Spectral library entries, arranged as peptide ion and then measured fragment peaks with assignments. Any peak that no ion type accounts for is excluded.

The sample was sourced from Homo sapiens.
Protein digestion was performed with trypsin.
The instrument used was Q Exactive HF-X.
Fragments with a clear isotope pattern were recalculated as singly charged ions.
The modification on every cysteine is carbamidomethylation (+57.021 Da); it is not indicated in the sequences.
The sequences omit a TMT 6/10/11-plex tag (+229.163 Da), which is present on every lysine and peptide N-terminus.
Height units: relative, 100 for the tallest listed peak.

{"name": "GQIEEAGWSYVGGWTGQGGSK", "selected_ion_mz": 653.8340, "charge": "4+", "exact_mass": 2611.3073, "mz_array": [376.275,745.411,230.170,159.092,136.076,577.351,914.478,786.419,657.376,528.334,102.055,857.456,287.191,520.329,762.431,415.250,101.071,258.108,463.307,863.478], "intensity_array": [100.0,88.6,82.7,77.4,76.5,52.8,42.8,31.3,27.2,25.6,21.9,21.5,21.5,19.5,19.4,15.2,15.1,14.8,13.8,13.2], "ann": ["y1","y6-NH3","intact tag","Imm-W","Imm-Y","y4","b7","b5","b4","b3","Imm-E","b6","b1","y3","y6","b2","Imm-Q","int(EAG)","y2","y7"]}
Certainty: firm

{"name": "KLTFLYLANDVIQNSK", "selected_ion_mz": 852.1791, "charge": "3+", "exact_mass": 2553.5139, "mz_array": [1224.777,1061.713,1637.970,1337.861,948.629,230.170,705.410,577.351,1408.899,376.276,463.308,818.495,1033.718,1196.782,801.560,920.635,1620.944,688.382,136.076,917.559,120.081,1522.937,587.428,1146.629,301.114,230.077], "intensity_array": [100.0,99.4,70.5,48.4,32.3,30.7,26.9,25.9,21.9,19.5,17.9,17.2,16.5,14.5,12.6,11.0,8.5,8.4,8.0,7.2,6.3,6.2,6.1,5.4,5.1,4.6], "ann": ["b6","b5","b10","b7","b4","intact tag","y4","y3","b8","y1","y2","y5","a5","a6","b3","a4","b10-NH3","y4-NH3","Imm-Y","y6","Imm-F","b9","b1","y8","int(AND)","int(ND)"]}
Certainty: firm

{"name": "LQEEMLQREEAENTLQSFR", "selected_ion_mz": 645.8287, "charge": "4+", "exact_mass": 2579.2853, "mz_array": [230.170,537.278,858.429,1829.888,175.119,1515.766,102.055,120.081,409.219,343.254,1586.805,729.398,650.362,101.071,1487.771,600.356], "intensity_array": [100.0,74.0,45.7,43.5,42.7,38.7,29.7,29.6,28.9,27.9,27.1,25.6,25.1,25.0,17.1,16.7], "ann": ["intact tag","y4","b12++","b13","y1","b10","Imm-E","Imm-F","y3","b1","b11","b4","y5","Imm-Q","a10","b3"]}
Certainty: firm

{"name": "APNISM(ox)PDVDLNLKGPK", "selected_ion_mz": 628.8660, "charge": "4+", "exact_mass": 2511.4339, "mz_array": [376.276,230.170,512.303,1653.995,694.409,1227.819,301.207,473.328,530.350,1342.847,625.387,1441.915,712.419,1114.735,887.608,1000.693,597.392], "intensity_array": [100.0,88.0,77.8,60.0,49.8,33.7,32.3,30.4,25.8,24.5,24.0,23.4,20.0,17.2,15.6,13.3,13.1], "ann": ["y1","intact tag","b3","y11","b5-H2O","y7","b1","y2","y3","y8","b4","y9","b5","y6","y4","y5","a4"]}
Certainty: firm

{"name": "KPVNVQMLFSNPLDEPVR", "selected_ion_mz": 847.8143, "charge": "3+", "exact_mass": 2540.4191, "mz_array": [1124.722,1255.762,897.594,500.283,996.662,230.170,1096.727,1368.846,968.668,587.428,371.240,825.447,1173.590,175.119,1026.522,1286.674,120.081,1417.712,869.599,755.555,354.214,559.433,783.550,939.490,326.171,101.071,235.108,482.273,1227.766], "intensity_array": [100.0,52.2,44.9,37.1,29.0,25.7,22.9,22.4,21.7,21.6,21.4,21.2,19.6,17.0,16.9,12.4,11.4,9.4,8.3,7.7,7.6,7.6,7.2,7.0,5.9,5.5,5.4,4.8,4.8], "ann": ["b6","b7","b4","y4","b5","intact tag","a6","b8","a5","b1","y3","y7","y10","y1","y9","y11","Imm-F","y12","a4","a3","y3-NH3","a1","b3","y8","int(PLD)","Imm-Q","int(FS)","y4-H2O","a7"]}
Certainty: firm

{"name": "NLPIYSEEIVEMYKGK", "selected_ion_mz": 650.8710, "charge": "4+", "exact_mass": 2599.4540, "mz_array": [457.298,136.076,230.170,667.435,1312.771,344.213,1213.704,554.351,1084.660,953.618,433.297,376.276,639.440,217.082,429.302,102.055,830.498,790.556,1425.857,346.125,1175.615], "intensity_array": [100.0,96.4,93.4,78.8,46.1,36.1,35.4,31.3,28.3,24.0,21.2,20.9,18.9,18.8,18.7,17.8,16.9,12.3,11.8,11.3,10.5], "ann": ["b2","Imm-Y","intact tag","b4","y7","b1","y6","b3","y5","y4","y2","y1","a4","int(SE)","a2","Imm-E","b5","y3","y8","int(SEE)","b8"]}
Certainty: firm